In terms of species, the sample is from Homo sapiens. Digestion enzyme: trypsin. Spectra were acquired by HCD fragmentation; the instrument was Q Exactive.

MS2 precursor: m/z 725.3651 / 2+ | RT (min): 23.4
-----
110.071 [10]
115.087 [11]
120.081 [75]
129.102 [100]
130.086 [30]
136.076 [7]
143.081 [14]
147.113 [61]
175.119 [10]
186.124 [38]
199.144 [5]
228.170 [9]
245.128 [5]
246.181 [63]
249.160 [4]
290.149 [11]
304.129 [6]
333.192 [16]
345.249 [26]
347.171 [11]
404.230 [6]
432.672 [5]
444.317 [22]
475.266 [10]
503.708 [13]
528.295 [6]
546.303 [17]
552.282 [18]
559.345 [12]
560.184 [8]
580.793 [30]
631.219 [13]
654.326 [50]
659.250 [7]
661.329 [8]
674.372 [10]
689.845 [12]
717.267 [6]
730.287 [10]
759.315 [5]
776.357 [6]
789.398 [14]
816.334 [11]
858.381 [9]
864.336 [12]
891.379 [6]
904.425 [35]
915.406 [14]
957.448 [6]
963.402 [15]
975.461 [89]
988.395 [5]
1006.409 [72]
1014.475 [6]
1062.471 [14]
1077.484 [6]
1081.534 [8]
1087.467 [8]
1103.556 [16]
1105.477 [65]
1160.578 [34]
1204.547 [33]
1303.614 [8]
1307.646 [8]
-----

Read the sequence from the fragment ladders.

Since the precursor at m/z 725.3651 has charge 2+, its neutral mass is 1448.716 Da.

y ions read from the C-terminal end; the starting point is water plus a proton (19.018):
y1 147.113: +128.095 = K
y2 246.181: +99.068 = V
y3 345.249: +99.068 = V
y4 444.317: +99.068 = V
y5 559.345: +115.028 = D
y6 674.372: +115.027 = D
y7 789.398: +115.026 = D
y8 904.425: +115.027 = D
y9 975.461: +71.036 = A
y10 1103.556: +128.095 = K
y11 1160.578: +57.022 = G
y12 1307.646: +147.068 = F
Subtracting the last y ion from MH+: 142.08 = a mass that would fit A + A

b series, N-terminal residue first, counted from a proton (1.007):
b2 143.081: +142.074 = a mass that would fit A + A
b3 290.149: +147.068 = F
b4 347.171: +57.022 = G
b5 475.266: +128.095 = K
b6 546.303: +71.037 = A
b7 661.329: +115.026 = D
b8 776.357: +115.028 = D
b9 891.379: +115.022 = D
b10 1006.409: +115.030 = D
b11 1105.477: +99.068 = V
b12 1204.547: +99.070 = V
b13 1303.614: +99.067 = V
Interval from the last b ion to the full peptide (MH+ less H2O): 128.10 = K

Partial sequence: [142.074 Da]FGKADDDDVVVK.

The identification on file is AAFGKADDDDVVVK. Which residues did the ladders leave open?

Gap 142.074 -> AA (142.074)
Calculated mass 1448.715 Da; observed 1448.716 Da.

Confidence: very high, 99%
What each peak is: {"y1": 147.113, "y2": 246.181, "y3": 345.249, "y4": 444.317, "y5": 559.345, "y6": 674.372, "y7": 789.398, "y8": 904.425, "y9": 975.461, "y10": 1103.556, "y10^2": 552.282, "y11": 1160.578, "y11^2": 580.793, "y12": 1307.646, "y12^2": 654.326, "y13^2": 689.845, "b2": 143.081, "b3": 290.149, "b4": 347.171, "b5": 475.266, "b6": 546.303, "b7": 661.329, "b8": 776.357, "b9": 891.379, "b10": 1006.409, "b10^2": 503.708, "b11": 1105.477, "b12": 1204.547, "b13": 1303.614, "y1-H2O": 129.102, "y1-NH3": 130.086, "y2-H2O": 228.170, "y9-H2O": 957.448, "b6-H2O": 528.295, "b10-H2O": 988.395, "b11-H2O": 1087.467, "a2": 115.087, "a11": 1077.484, "int(GK)": 186.124, "int(VV)": 199.144, "int(FGK)": 333.192, "int(AFGK)": 404.230, "imm F": 120.081}